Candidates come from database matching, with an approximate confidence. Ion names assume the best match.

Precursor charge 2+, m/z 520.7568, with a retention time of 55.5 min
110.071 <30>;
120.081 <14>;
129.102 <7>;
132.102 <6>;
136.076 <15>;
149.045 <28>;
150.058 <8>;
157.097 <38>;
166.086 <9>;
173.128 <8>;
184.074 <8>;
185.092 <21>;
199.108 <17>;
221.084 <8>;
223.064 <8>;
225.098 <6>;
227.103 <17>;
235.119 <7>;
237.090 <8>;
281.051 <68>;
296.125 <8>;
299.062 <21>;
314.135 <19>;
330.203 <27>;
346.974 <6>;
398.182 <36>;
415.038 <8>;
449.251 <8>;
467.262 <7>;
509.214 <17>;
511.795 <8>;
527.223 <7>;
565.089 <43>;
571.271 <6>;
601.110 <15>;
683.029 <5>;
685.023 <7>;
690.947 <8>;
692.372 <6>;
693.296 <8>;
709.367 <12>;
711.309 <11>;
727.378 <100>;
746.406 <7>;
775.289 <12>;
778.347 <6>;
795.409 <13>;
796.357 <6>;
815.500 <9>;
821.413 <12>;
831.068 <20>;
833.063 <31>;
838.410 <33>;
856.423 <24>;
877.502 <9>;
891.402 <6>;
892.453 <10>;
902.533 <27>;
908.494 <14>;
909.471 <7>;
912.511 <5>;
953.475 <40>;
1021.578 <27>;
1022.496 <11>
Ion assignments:
y1	132.102
y3	330.203
y4	467.262
y6	727.378
y7	856.423
y8	953.475
b2	185.092
b3	314.135
b6	711.309
y4-H2O	449.251
y6-H2O	709.367
y7-H2O	838.410
b3-H2O	296.125
b6-H2O	693.296
b8-H2O	891.402
a2	157.097
internal PYH	398.182
internal EPYH	527.223
imm. H	110.071
imm. Y	136.076
Peptide call: SPEPYHPTL
How sure: firm
Calculated monoisotopic mass: 1039.4975 Da; Matched intensity: 43%; Bond coverage: 6 of 8; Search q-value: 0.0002; Protein: LHFPL tetraspan subfamily member 2 protein (LHFPL2, Q6ZUX7); Position in protein: 53-61; Protein's organism: Homo sapiens; Precursor neutral mass: 1039.499 Da

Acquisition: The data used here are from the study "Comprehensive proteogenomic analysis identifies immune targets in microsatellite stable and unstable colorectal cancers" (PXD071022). Sample origin: Homo sapiens. Experimental condition: material: primary tumor tissue (colon); clinical group: colorectal adenocarcinoma; extract: HLA class I peptides (W6/32 immunoprecipitation). Peptides analyzed as is, no protease digest. The measurements were made on Orbitrap Ascend.